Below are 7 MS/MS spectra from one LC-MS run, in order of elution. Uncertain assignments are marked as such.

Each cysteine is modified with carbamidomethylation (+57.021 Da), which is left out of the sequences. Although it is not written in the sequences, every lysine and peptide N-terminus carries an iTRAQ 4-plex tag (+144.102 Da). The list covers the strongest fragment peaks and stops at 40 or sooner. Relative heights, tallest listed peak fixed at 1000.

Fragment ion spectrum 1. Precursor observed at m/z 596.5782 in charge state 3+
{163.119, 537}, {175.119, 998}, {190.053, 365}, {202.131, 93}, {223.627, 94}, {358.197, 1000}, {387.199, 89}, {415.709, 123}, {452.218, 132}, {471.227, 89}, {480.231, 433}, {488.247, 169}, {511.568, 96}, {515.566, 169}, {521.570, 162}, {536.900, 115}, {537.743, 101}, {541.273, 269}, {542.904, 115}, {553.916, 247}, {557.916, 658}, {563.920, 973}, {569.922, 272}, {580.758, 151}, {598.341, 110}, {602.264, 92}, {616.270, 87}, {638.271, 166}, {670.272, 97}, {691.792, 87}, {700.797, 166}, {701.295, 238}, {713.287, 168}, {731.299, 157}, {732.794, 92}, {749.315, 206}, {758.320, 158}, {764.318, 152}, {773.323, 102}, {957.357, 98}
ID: GSS[+79.9663]EEDEDARTPDR
ID confidence: moderate
Could also be: GS[+79.9663]SEEDEDARTPDR (very low)
The peaks do not settle the modification site.
From protein: LEM domain-containing protein 2 (LEMD2, Q8NC56)
Taxon: Homo sapiens
Precursor neutral mass: 1786.713 Da
Assigned peaks for the first candidate: y6²⁺ (358.197) | y1 (175.119) | precursor-H3PO4³⁺ (563.920) | y8²⁺ (480.231) | y12-H3PO4²⁺ (701.295) | y4 (488.247) | b13-H3PO4²⁺ (758.320) | b6-H3PO4 (731.299) | y7²⁺ (415.709) | y9²⁺ (537.743) | b1 (202.131) | y10²⁺ (602.264) | y3 (387.199) | b5-H3PO4 (616.270)

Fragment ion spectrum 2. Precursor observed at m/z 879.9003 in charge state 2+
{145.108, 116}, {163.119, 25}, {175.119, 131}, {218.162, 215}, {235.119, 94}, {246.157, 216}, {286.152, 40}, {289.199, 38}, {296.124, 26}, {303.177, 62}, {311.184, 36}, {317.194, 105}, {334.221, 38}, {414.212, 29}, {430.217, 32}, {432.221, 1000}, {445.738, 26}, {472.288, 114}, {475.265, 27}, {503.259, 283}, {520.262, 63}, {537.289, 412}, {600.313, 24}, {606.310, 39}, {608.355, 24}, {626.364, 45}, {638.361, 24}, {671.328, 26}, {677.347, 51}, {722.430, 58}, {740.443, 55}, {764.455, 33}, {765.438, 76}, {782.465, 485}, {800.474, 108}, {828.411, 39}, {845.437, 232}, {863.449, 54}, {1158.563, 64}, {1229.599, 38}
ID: TADAPSEPAAS[+79.9663]PHQR
ID confidence: very high
Modifications: phosphorylation on S11
Bonds covered: 8 of 14
From protein: Protein FAM171A1 (FAM171A1, Q5VUB5)
Taxon: Homo sapiens
Precursor neutral mass: 1757.786 Da
Assigned peaks: b3 (432.221) | y4 (537.289) | b4 (503.259) | y8-H3PO4 (845.437) | b1 (246.157) | a1 (218.162) | y1 (175.119) | intact tag (145.108) | b2 (317.194) | internal PH (235.119) | y11-H3PO4 (1158.563) | y4-NH3 (520.262) | y2 (303.177) | y6-H3PO4 (677.347) | y2-NH3 (286.152) | y5-H3PO4 (606.310) | a2 (289.199) | y12-H3PO4 (1229.599) | b3-H2O (414.212) | a4 (475.265) | b5 (600.313)

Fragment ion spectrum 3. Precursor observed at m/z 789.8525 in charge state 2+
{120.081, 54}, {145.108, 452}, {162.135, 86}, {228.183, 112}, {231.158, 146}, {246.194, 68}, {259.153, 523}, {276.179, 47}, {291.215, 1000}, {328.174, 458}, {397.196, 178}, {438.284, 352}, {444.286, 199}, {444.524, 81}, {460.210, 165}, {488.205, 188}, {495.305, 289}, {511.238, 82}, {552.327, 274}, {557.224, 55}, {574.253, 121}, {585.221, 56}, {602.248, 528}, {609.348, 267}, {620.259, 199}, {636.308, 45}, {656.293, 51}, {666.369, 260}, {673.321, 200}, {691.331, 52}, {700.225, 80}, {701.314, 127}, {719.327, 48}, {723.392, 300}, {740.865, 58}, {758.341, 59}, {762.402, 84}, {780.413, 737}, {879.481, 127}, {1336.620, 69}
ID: NS[+79.9663]CNVGGGGGGFK
ID confidence: very high
Modifications: phosphorylation on S2
Bonds covered: 10 of 12
From protein: 7SK snRNA methylphosphate capping enzyme (MEPCE, Q7L2J0)
Taxon: Homo sapiens
Precursor neutral mass: 1577.690 Da
Assigned peaks: y1 (291.215) | y8 (780.413) | b4-H3PO4 (602.248) | b1 (259.153) | b2-H3PO4 (328.174) | intact tag (145.108) | y2 (438.284) | y7 (723.392) | y3 (495.305) | y4 (552.327) | y5 (609.348) | y6 (666.369) | b3-H3PO4 (488.205) | a1 (231.158) | y9 (879.481) | b5-H3PO4 (701.314) | b4 (700.225) | b6-H3PO4 (758.341) | precursor-H3PO4²⁺ (740.865) | imm F (120.081)

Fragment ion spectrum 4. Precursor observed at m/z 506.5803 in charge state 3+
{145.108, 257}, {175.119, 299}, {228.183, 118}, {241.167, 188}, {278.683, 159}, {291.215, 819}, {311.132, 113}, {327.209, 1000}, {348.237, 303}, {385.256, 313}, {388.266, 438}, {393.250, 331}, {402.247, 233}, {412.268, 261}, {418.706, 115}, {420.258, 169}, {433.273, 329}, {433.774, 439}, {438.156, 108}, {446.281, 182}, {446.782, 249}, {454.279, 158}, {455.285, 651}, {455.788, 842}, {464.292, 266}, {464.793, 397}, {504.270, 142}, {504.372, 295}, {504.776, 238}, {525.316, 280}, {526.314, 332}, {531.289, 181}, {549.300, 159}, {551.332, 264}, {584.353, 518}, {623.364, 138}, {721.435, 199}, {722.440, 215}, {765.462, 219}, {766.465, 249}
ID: VGSLT[+79.9663]PPSS[+79.9663]PK
ID confidence: moderate
Could also be: VGSLT[+79.9663]PPS[+79.9663]SPK (very low)
The peaks do not settle the modification site.
From protein: AP2-associated protein kinase 1 (AAK1, Q2M2I8)
Taxon: Homo sapiens
Precursor neutral mass: 1516.719 Da
Assigned peaks for the first candidate: y1 (291.215) | b5-H3PO4 (584.353) | y2 (388.266) | intact tag (145.108) | y6²⁺ (418.706)

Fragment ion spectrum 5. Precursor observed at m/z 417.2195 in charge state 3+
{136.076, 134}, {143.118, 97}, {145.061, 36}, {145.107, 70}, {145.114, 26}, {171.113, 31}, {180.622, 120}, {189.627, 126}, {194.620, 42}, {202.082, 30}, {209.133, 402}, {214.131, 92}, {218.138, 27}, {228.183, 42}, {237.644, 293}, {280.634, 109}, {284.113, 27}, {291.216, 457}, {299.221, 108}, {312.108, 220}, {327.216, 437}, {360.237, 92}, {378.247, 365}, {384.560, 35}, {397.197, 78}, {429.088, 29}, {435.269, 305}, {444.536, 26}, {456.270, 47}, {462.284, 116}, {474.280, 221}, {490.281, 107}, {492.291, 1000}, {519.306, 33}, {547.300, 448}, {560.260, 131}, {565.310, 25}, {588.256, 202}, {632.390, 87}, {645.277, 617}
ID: S[+79.9663]LYGLGGSK
ID confidence: very high
Modifications: phosphorylation on S1
Bonds covered: 7 of 8
Precursor neutral mass: 1248.637 Da
Assigned peaks: y4 (492.291) | b4 (645.277) | y1 (291.216) | b4-H3PO4 (547.300) | b2-H3PO4 (327.216) | y3-H2O²⁺ (209.133) | y2 (378.247) | y3 (435.269) | y4-H2O²⁺ (237.644) | y4-H2O (474.280) | b1 (312.108) | b3 (588.256) | imm Y (136.076) | a3 (560.260) | y2²⁺ (189.627) | y2-H2O²⁺ (180.622) | b3-H3PO4 (490.281) | internal GL-CO (143.118) | y2-H2O (360.237) | a2 (397.197) | internal GS (145.061) | precursor-H3PO4³⁺ (384.560) | internal GL (171.113) | internal GGS (202.082) | a1 (284.113) | y3²⁺ (218.138)

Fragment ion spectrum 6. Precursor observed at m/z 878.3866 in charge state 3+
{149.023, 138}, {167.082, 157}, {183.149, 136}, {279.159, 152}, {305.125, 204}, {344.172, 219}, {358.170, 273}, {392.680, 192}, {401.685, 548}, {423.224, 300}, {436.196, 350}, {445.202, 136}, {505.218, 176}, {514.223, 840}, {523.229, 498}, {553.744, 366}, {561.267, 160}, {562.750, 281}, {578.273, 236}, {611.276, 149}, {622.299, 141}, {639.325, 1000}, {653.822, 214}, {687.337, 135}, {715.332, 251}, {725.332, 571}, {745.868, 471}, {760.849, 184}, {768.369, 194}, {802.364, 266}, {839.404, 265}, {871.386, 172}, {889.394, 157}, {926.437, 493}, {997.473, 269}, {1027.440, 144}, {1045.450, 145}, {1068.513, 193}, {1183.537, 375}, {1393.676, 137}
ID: TATCHSSSS[+79.9663]PPIDAASAEPYGFR
ID confidence: high
Could also be: TATCHSSS[+79.9663]SPPIDAASAEPYGFR (very low)
The peaks do not settle the modification site.
Modifications: phosphorylation on S9
Bonds covered: 13 of 22
From protein: Microtubule-associated protein 1B (MAP1B, P46821)
Taxon: Homo sapiens
Precursor neutral mass: 2632.138 Da
Assigned peaks for the first candidate: y5 (639.325) | b6²⁺ (401.685) | b9-H3PO4²⁺ (523.229) | y8 (926.437) | y14²⁺ (745.868) | y11 (1183.537) | b7-H2O²⁺ (436.196) | internal PPID (423.224) | b5²⁺ (358.170) | y9 (997.473) | b6 (802.364) | y7 (839.404) | b5 (715.332) | b4 (578.273) | y6 (768.369) | y10 (1068.513) | b6-H2O²⁺ (392.680) | b7-H2O (871.386) | b7 (889.394) | b9-H3PO4 (1045.450) | y5-NH3 (622.299) | y13 (1393.676) | b7²⁺ (445.202) | a5 (687.337)

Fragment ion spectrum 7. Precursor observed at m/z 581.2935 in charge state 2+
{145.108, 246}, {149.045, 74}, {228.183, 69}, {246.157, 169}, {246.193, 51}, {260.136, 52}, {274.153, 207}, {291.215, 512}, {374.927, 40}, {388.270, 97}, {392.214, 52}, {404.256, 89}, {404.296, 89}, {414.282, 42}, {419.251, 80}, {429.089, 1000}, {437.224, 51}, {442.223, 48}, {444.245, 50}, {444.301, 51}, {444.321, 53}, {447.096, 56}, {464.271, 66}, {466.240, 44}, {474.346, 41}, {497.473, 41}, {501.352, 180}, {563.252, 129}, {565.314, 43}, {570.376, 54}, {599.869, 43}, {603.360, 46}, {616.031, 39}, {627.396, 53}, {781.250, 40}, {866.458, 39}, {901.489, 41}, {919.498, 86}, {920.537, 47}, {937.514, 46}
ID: EYGS[+79.9663]PLK
ID confidence: very high
Modifications: phosphorylation on S4
Bonds covered: 4 of 6
Precursor neutral mass: 1160.572 Da
Assigned peaks: y1 (291.215) | intact tag (145.108) | b1 (274.153) | y3 (501.352) | a1 (246.157) | y2 (404.296) | y4-H3PO4 (570.376) | y5-H3PO4 (627.396) | a3 (466.240)

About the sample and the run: The sample was prepared from Homo sapiens. Conditions of this sample: strain: HCT116; material: cells; extract: IMAC phosphopeptide enrichment; itraq mix: metastatic clone (116, 117) and non-metastatic parent clone (114, 115). The digestion used trypsin. Instrument: LTQ Orbitrap Velos.